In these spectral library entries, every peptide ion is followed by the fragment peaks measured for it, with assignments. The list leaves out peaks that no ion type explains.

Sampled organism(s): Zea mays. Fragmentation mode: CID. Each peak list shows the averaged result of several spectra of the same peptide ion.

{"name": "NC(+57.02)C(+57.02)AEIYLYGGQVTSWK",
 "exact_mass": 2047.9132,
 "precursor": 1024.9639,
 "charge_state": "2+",
 "masses": [862.430,748.265,635.181,911.324,1301.634,1138.577,620.334,435.104,805.411,521.263,506.140,1016.441,1188.485,731.239,720.269,1187.472],
 "heights": [100.0,98.0,94.4,48.1,47.0,42.0,36.8,32.9,31.1,29.5,27.0,27.0,23.9,22.2,19.2,19.1],
 "label": ["y8","b6","b5","b7","y11","y10","y5","b3","y7","y4","b4","p-17^2","b9 iso1","b6-17","a6","b9"]}
Confidence: 0.99

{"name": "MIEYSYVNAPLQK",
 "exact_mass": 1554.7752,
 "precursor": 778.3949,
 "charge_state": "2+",
 "masses": [1019.538,485.300,670.378,769.445,932.506,374.167,1182.600,217.132,1311.641,556.336,624.260,245.127,537.229,606.250,769.312,1071.466,509.234,886.388,787.321,769.875,362.128,656.323,653.352,380.138,265.113,596.265,339.196,759.327,769.377,1002.518,591.802,406.189,713.364,243.129,1294.625,275.165,712.863,1293.632,293.107,1000.430,752.419,1001.525],
 "heights": [100.0,95.6,91.2,83.5,73.4,71.4,55.1,44.7,42.6,38.2,27.1,26.6,22.9,22.3,15.9,15.4,15.2,11.8,11.6,10.9,9.5,9.1,9.1,8.7,8.7,8.5,8.1,7.2,7.2,6.9,6.8,6.6,6.4,6.2,6.2,6.2,5.7,5.5,5.4,5.4,5.1,4.5],
 "label": ["y9","y4","y6","y7","y8","b3","y10","a2","y11","y5","b5","b2","b4","b5-18","b6-18","b9","a4","b7","b6","p-17^2","int. EYS-18","y11^2","y6-17","int. EYS","int. EY-28","a5","int. PLQ","a6","p-18^2","y9-17","y10^2","int. IEY","y12^2 iso1","int. IE","y11-18 iso1","y2","y12^2","y11-18","int. EY","b8","y7-17","y9-18"]}
Confidence: 0.99

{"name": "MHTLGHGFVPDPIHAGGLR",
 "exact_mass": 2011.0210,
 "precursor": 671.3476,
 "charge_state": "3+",
 "masses": [410.737,610.333,1032.547,516.775,820.468,872.458,473.276,980.461,1192.531,441.203,881.389,491.232,269.105,490.731,665.330,723.416,370.147,821.929,468.248,940.981,677.308,736.879,668.351,734.331,596.775,645.794,581.971,481.727,952.461,645.296,765.397,1131.600],
 "heights": [100.0,97.2,95.9,83.0,79.2,60.2,58.0,51.2,44.9,41.0,33.9,33.0,32.0,31.6,29.6,29.2,26.2,25.9,23.1,22.1,22.0,21.8,21.4,20.3,19.6,19.0,18.9,17.0,15.2,14.3,12.7,5.7],
 "label": ["y8^2","y6","y10","y10^2","y8","y17^2","y5","b9","b11","b8^2","b8","b9^2 iso1","b2","b9^2","p-18^3","y7","b3","y16^2","y9^2","y18^2","b6","y14^2","y13^2","b7","b11^2","b12^2 iso1","y17^3","b9-18^2","a9","b12^2","y15^2","y11"]}
Confidence: 0.99

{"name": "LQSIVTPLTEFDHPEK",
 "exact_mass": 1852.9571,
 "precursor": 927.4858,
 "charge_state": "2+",
 "masses": [1212.574,1313.624,642.373,541.326,424.249,624.363,442.259,806.904,329.175,918.470,1412.689,523.316,311.165,242.144,1002.439,510.259,513.330,414.265,772.352,401.233,706.846,1612.810],
 "heights": [100.0,58.9,56.4,51.6,50.7,44.6,42.6,41.7,39.7,30.5,27.6,26.8,25.9,20.5,19.7,19.5,18.8,17.5,14.5,13.4,10.1,10.1],
 "label": ["y10","y11","b6","b5","b4-18","b6-18","b4","y14^2","b3","p-18^2","y12","b5-18","b3-18","b2","y8","y4","a5","a4","y6","int. SIVT","y12^2","y14"]}
Confidence: 0.99